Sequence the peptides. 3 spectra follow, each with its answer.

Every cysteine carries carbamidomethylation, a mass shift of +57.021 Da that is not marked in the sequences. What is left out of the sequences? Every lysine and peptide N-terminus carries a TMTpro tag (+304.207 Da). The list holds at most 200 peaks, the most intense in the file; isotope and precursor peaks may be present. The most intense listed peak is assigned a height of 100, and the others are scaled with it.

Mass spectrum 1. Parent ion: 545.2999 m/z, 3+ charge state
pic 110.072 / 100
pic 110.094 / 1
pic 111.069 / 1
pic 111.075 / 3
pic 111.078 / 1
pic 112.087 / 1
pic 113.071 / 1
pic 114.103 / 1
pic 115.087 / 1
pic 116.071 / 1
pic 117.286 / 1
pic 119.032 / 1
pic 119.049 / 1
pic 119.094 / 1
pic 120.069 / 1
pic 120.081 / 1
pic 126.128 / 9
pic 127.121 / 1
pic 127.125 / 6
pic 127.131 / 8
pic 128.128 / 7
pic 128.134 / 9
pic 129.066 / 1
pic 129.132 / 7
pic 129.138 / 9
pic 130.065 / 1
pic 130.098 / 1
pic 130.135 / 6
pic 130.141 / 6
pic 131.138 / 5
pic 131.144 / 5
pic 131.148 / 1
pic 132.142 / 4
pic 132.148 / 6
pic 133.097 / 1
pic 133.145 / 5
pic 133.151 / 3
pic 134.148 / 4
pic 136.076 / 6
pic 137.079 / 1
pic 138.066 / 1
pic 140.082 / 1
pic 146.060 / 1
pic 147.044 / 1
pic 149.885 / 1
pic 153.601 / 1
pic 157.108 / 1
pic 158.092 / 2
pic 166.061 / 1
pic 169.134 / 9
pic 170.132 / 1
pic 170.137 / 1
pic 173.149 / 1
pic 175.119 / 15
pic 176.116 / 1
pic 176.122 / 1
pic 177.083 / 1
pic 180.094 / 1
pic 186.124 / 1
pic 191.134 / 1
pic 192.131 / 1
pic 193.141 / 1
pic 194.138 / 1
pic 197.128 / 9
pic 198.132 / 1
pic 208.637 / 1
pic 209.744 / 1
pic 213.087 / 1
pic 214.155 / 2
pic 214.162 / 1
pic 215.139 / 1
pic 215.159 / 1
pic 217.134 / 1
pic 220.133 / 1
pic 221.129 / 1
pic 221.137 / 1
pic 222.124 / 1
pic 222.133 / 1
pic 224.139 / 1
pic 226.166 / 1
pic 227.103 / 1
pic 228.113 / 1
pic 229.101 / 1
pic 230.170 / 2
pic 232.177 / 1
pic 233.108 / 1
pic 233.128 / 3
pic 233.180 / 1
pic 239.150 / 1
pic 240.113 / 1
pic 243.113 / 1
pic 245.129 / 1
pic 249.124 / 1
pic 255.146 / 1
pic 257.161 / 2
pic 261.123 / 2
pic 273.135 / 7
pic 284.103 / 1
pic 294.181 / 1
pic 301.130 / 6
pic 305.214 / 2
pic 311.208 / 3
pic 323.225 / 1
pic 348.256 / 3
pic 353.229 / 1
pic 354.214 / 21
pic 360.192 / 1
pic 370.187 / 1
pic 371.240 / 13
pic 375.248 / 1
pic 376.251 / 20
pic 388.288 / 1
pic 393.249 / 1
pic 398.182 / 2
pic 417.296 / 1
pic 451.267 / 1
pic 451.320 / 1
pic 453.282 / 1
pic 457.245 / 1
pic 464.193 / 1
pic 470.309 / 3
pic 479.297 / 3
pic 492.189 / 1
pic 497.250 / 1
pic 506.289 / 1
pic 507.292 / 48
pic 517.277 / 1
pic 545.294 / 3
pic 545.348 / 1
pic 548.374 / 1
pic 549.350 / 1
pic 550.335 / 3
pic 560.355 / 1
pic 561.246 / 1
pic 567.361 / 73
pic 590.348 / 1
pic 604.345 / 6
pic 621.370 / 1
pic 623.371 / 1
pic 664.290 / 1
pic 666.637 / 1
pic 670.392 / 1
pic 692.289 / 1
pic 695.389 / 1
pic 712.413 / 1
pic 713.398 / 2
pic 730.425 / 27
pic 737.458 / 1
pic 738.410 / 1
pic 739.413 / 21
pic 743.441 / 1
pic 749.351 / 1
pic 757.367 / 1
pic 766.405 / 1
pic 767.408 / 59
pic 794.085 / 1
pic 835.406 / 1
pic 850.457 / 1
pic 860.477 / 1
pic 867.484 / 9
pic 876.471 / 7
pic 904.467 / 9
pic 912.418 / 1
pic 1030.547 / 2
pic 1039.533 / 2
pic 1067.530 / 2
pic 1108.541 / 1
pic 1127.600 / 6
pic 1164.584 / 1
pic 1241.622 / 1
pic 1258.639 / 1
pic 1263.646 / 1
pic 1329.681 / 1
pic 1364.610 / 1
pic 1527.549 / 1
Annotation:
- 175.12: y(1)
- 371.24: y(3)
- 186.12: y(3)^2+
- 470.31: y(4)
- 567.36: y(5)
- 730.43: y(6)
- 867.48: y(7)
- 1030.55: y(8)
- 1127.60: y(9)
- 1258.64: y(10)
- 376.25: b(1)
- 507.29: b(2)
- 604.35: b(3)
- 767.41: b(4)
- 904.47: b(5)
- 1067.53: b(6)
- 1164.58: b(7)
- 1263.65: b(8)
- 157.11: y(1)-18
- 158.09: y(1)-17
- 257.16: y(2)-17
- 353.23: y(3)-18
- 354.21: y(3)-17
- 453.28: y(4)-17
- 550.34: y(5)-17
- 713.40: y(6)-17
- 850.46: y(7)-17
- 1241.62: y(10)-17
- 348.26: a(1)
- 479.30: a(2)
- 739.41: a(4)
- 876.47: a(5)
- 1039.53: a(6)
- 169.13: PV-28 internal
- 197.13: PV internal
- 229.10: MP internal
- 233.13: PY-28 internal
- 261.12: PY internal
- 273.14: YH-28 internal
- 294.18: PVP internal
- 301.13: YH internal
- 360.19: YPV internal
- 393.25: PVPV internal
- 398.18: PYH internal
- 457.25: YPVP internal
- 464.19: YHY internal
- 497.25: HYPV internal
- 561.25: PYHY internal
- 757.37: PYHYPV internal
- 110.07: Imm-H
- 112.09: Imm-R-17
- 136.08: Imm-Y
- 305.21: intact tag
- 126.13: tag reporter
- 127.12: tag reporter
- 127.13: tag reporter
- 127.13: tag reporter
- 128.13: tag reporter
- 128.13: tag reporter
- 129.13: tag reporter
- 129.14: tag reporter
- 130.14: tag reporter
- 130.14: tag reporter
- 131.14: tag reporter
- 131.14: tag reporter
- 131.15: tag reporter
- 132.14: tag reporter
- 132.15: tag reporter
- 133.15: tag reporter
- 133.15: tag reporter
- 134.15: tag reporter
- 111.08: Imm-H isotope
- 137.08: Imm-Y isotope
- 170.14: PV-28 internal isotope
- 176.12: y(1) isotope
- 198.13: PV internal isotope
Proposed sequence: AMPYHYPVPVR, probability 99%
Mass error: +0.5 ppm | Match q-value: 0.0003 | Neutral mass: 1632.878 Da

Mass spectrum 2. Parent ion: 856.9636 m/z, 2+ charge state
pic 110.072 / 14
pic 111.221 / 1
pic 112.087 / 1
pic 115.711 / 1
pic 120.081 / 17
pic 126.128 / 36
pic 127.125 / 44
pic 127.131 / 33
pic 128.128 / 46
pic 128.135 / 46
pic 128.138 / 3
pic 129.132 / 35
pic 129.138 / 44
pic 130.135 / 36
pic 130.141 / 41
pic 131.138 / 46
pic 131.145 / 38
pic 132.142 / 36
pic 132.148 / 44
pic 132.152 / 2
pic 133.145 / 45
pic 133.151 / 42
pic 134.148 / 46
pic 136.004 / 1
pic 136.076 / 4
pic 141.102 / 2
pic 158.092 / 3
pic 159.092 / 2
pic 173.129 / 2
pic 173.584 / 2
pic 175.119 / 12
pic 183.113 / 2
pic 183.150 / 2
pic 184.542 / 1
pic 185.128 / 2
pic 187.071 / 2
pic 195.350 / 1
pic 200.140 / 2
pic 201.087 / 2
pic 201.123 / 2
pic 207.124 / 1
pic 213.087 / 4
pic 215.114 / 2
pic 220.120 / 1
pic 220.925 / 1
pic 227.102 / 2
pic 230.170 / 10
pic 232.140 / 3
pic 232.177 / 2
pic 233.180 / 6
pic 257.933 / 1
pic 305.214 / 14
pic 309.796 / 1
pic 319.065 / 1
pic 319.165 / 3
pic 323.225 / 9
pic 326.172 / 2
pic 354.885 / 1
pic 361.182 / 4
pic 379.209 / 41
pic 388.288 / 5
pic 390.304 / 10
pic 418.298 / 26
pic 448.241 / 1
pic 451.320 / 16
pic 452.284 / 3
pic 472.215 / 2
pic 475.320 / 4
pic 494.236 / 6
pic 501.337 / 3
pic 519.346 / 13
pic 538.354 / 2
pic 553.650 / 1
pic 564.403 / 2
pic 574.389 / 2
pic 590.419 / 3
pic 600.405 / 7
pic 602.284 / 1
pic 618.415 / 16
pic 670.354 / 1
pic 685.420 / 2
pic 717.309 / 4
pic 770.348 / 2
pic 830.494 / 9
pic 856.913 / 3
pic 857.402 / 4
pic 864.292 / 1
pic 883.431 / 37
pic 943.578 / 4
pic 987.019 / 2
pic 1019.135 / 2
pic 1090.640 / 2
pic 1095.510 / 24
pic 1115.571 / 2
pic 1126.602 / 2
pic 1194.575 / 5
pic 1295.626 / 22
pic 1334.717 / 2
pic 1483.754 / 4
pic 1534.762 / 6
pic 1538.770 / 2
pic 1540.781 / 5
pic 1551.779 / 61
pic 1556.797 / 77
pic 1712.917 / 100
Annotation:
- 175.12: y(1)
- 232.14: y(2)
- 379.21: y(3)
- 494.24: y(4)
- 770.35: y(6)
- 883.43: y(7)
- 1095.51: y(9)
- 1194.58: y(10)
- 1295.63: y(11)
- 418.30: b(1)
- 519.35: b(2)
- 618.42: b(3)
- 830.49: b(5)
- 943.58: b(6)
- 1090.64: b(7)
- 1334.72: b(9)
- 158.09: y(1)-17
- 215.11: y(2)-17
- 501.34: b(2)-18
- 600.41: b(3)-18
- 390.30: a(1)
- 590.42: a(3)
- 1712.92: p
- 326.17: PDL internal
- 602.28: PDLFE internal
- 717.31: PDLFED internal
- 112.09: Imm-R-17
- 120.08: Imm-F
- 305.21: intact tag
- 126.13: tag reporter
- 127.13: tag reporter
- 127.13: tag reporter
- 128.13: tag reporter
- 128.14: tag reporter
- 128.14: tag reporter
- 129.13: tag reporter
- 129.14: tag reporter
- 130.14: tag reporter
- 130.14: tag reporter
- 131.14: tag reporter
- 131.15: tag reporter
- 132.14: tag reporter
- 132.15: tag reporter
- 132.15: tag reporter
- 133.15: tag reporter
- 133.15: tag reporter
- 134.15: tag reporter
Proposed sequence: ITVPDLFEDFGR, probability 99%
Mass error: +1.2 ppm | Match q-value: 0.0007 | Neutral mass: 1711.913 Da

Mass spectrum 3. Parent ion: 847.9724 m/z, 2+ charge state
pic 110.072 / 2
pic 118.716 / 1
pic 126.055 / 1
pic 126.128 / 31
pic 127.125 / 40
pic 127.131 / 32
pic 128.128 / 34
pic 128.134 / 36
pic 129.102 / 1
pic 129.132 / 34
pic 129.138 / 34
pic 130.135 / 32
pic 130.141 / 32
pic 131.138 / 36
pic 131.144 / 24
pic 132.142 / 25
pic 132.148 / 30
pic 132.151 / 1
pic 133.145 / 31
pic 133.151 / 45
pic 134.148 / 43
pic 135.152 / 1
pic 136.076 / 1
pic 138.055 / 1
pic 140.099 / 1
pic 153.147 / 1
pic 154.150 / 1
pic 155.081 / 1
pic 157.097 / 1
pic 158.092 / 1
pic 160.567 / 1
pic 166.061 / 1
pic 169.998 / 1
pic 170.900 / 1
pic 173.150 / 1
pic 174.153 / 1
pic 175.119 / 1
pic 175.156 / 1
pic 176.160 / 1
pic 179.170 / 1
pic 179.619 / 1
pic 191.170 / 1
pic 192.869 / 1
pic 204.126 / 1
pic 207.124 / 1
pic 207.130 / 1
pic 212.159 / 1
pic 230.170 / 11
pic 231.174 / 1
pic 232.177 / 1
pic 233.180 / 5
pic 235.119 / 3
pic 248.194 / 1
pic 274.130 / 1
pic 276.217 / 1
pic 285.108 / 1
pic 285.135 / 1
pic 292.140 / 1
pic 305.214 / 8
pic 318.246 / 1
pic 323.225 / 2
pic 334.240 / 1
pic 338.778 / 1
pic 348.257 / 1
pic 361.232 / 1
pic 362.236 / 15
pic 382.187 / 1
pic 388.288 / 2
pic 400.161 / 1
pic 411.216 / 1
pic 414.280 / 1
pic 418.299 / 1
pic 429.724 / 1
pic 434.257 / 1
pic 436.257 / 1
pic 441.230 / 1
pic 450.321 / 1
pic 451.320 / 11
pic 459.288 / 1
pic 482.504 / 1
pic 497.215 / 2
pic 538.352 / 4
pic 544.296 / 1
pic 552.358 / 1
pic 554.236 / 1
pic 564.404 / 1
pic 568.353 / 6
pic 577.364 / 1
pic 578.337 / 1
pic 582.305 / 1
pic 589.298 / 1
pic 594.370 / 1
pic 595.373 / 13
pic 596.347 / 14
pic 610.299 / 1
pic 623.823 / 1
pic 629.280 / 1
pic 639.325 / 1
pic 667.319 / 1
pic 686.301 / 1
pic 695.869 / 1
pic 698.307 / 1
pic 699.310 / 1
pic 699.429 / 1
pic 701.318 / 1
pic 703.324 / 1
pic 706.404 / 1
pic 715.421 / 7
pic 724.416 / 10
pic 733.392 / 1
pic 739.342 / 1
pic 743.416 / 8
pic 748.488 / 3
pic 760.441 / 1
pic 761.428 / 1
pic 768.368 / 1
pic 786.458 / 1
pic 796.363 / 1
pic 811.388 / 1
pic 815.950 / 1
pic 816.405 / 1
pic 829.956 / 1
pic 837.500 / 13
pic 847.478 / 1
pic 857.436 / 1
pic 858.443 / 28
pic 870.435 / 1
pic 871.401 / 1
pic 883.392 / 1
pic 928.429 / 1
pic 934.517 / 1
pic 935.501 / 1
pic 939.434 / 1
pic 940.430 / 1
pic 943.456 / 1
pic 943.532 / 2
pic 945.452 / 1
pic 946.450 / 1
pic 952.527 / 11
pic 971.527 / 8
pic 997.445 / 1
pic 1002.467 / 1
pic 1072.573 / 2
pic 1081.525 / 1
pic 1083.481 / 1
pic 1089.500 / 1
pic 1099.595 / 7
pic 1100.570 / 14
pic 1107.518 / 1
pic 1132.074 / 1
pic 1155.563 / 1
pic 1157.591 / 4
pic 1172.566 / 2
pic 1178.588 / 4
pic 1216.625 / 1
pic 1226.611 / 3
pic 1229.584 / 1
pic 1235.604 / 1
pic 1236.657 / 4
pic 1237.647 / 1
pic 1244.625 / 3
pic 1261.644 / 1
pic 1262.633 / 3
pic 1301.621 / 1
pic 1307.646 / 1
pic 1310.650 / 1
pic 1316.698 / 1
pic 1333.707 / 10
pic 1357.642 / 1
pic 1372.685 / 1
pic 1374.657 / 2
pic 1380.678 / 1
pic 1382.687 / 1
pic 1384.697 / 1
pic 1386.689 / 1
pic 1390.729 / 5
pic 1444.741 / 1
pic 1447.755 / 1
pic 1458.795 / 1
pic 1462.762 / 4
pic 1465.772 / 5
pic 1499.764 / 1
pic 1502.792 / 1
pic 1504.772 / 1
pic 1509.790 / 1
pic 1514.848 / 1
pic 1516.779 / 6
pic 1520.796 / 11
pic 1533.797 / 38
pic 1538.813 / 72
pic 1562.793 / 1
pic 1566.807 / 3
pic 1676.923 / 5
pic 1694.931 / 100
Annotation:
- 451.32: y(1)
- 538.35: y(2)
- 595.37: y(3)
- 724.42: y(4)
- 837.50: y(5)
- 952.53: y(6)
- 1099.60: y(7)
- 1236.66: y(8)
- 1333.71: y(9)
- 362.24: b(1)
- 459.29: b(2)
- 596.35: b(3)
- 743.42: b(4)
- 858.44: b(5)
- 429.72: b(5)^2+
- 971.53: b(6)
- 1100.57: b(7)
- 1157.59: b(8)
- 1244.63: b(9)
- 577.36: y(3)-18
- 706.40: y(4)-18
- 934.52: y(6)-18
- 935.50: y(6)-17
- 578.34: b(3)-18
- 1226.61: b(9)-18
- 334.24: a(1)
- 568.35: a(3)
- 715.42: a(4)
- 943.53: a(6)
- 1072.57: a(7)
- 1216.63: a(9)
- 1694.93: p
- 382.19: PHF internal
- 400.16: HFD internal
- 497.22: PHFD internal
- 610.30: PHFDI internal
- 739.34: PHFDIE internal
- 110.07: Imm-H
- 305.21: intact tag
- 126.13: tag reporter
- 127.13: tag reporter
- 127.13: tag reporter
- 128.13: tag reporter
- 128.13: tag reporter
- 129.13: tag reporter
- 129.14: tag reporter
- 130.14: tag reporter
- 130.14: tag reporter
- 131.14: tag reporter
- 131.14: tag reporter
- 132.14: tag reporter
- 132.15: tag reporter
- 132.15: tag reporter
- 133.15: tag reporter
- 133.15: tag reporter
- 134.15: tag reporter
- 135.15: tag reporter
Proposed sequence: GPHFDIEGSK, probability 99%
Mass error: +1.1 ppm | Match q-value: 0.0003 | Neutral mass: 1693.930 Da

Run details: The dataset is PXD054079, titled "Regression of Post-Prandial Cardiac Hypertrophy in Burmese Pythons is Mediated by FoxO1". Biological source: Python bivittatus. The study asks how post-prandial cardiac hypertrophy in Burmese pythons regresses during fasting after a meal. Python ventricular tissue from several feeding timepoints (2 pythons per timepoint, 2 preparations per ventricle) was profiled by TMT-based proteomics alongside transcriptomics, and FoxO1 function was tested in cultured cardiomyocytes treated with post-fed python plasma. The protease here was trypsin. The instrument in this experiment was Q Exactive HF-X. Note that fragments of known charge are reported as if singly charged.